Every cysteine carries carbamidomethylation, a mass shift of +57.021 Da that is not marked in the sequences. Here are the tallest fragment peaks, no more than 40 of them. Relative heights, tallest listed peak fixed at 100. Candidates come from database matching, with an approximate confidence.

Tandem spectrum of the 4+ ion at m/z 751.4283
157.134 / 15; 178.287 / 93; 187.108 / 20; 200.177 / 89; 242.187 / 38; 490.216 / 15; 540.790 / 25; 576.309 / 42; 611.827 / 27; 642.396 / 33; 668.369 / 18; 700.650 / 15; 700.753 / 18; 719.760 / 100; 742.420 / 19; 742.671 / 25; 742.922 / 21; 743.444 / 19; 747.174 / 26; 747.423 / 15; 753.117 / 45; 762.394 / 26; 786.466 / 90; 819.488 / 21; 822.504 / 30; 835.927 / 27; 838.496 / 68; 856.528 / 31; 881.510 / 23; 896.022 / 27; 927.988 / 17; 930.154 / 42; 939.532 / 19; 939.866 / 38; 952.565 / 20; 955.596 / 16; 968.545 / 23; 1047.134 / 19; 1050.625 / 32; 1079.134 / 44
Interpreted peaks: 187.11 [b(2)]; 490.22 [b(5)]; 642.40 [y(6)]; 700.75 [y(20)(3+)]; 719.76 [y(21)(3+)]; 743.44 [y(7)]; 747.17 [p-NH3(4+)]; 747.42 [p-NH3(4+) 13C]; 786.47 [y(23)(3+)]; 819.49 [y(24)(3+)]; 822.50 [y(16)(2+)]; 838.50 [y(25)(3+)]; 856.53 [y(8)]; 881.51 [y(26)(3+)]; 896.02 [y(17)(2+)]; 939.53 [y(28)(3+)]; 939.87 [y(28)(3+) 13C]; 952.57 [y(18)(2+)]; 955.60 [y(9)]; 968.55 [y(29)(3+)]; 1047.13 [y(21)-CH4SO(2+)]; 1050.63 [y(20)(2+)]; 1079.13 [y(21)(2+)]
Sequence: VSSSEGVTVGPVLM(ox)GVAKPVHVLTPIASVR
Confidence in the match: firm
Alternatives: none
Monoisotopic mass: 3001.6634 Da
Source protein: NADP-dependent malic enzyme (maeB, P76558)
Precursor neutral mass: 3001.684 Da

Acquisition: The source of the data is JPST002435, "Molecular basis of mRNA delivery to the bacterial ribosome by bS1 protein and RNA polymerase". The biological material was derived from Escherichia coli. Conditions of this sample: fraction: peptide SEC fraction 6. Protease used: trypsin. Which instrument and fragmentation? Orbitrap Fusion Lumos and HCD.